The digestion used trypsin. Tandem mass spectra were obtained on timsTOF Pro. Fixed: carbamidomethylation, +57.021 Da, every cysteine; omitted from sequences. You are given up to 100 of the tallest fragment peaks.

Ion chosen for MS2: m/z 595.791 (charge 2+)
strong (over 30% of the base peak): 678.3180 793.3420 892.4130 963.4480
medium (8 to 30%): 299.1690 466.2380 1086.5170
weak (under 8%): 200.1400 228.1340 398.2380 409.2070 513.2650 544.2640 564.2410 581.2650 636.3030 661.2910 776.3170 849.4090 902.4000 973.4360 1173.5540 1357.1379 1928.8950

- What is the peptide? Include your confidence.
  NIAVDPDYQR, probability 99%

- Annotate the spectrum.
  [(678.3180, "y5"), (963.4480, "y8"), (793.3420, "y6"), (892.4130, "y7"), (466.2380, "y3"), (299.1690, "b3"), (661.2910, "y5-NH3"), (228.1340, "b2"), (581.2650, "y4"), (776.3170, "y6-NH3"), (398.2380, "b4"), (200.1400, "a2"), (564.2410, "y4-NH3"), (513.2650, "b5")]

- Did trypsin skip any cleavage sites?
  Count: 0.